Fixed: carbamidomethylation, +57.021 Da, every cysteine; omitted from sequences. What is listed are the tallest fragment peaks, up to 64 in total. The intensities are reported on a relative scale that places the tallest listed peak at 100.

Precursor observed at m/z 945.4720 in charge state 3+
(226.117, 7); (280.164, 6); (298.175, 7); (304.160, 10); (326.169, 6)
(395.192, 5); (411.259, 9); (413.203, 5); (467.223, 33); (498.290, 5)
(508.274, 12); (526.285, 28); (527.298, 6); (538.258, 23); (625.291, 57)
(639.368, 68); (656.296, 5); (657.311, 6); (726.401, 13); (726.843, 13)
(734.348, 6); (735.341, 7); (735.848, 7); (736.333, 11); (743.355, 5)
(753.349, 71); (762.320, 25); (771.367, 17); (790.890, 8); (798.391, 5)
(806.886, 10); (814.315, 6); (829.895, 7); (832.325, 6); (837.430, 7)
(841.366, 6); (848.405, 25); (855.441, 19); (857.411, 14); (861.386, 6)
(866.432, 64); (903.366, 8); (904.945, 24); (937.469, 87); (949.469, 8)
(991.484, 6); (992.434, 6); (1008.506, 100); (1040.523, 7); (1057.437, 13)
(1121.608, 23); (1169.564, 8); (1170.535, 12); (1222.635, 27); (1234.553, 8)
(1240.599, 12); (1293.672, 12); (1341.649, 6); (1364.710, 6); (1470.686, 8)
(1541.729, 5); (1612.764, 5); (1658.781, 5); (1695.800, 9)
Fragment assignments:
a3: 298.175
y2: 304.160
b3: 326.169
b4-H2O: 395.192
internal PSLL: 411.259
b4: 413.203
y3: 467.223
a5: 498.290
b5-H2O: 508.274
b5: 526.285
y4: 538.258
y5: 625.291
b6: 639.368
b7: 726.401
y6-H2O: 735.341
y6: 753.349
b8-H2O: 837.430
b8: 855.441
y7: 866.432
y8: 937.469
y9-NH3: 991.484
y9: 1008.506
b10: 1040.523
b11: 1169.564
y11: 1222.635
b12: 1240.599
y12: 1293.672
b13: 1341.649
y13: 1364.710
b14: 1470.686
b15: 1541.729
b16: 1612.764
b17-H2O: 1695.800
Leading candidate: LDPSLLSEGQEATEAATLAALQSAYER [0.99]
Elemental formula: C121H196N32O46 | Calculated monoisotopic mass: 2833.3981 Da | Cleavages seen: 21 of 26 | Measured neutral mass: 2833.394 Da
Likely interfering peptide: ACPLDVLEMVPWDGCK (2+, m/z 945.43): y6 762.320, y7 861.386, y8 992.434, y10 1234.553, y14 1658.781

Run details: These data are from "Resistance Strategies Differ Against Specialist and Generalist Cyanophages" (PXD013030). Conditions of this sample: organism: Synechococcus; treatment: cyanophage infection. Enzymatic digestion was performed using trypsin. The fragmentation method was HCD, and the measurements were made on Q Exactive.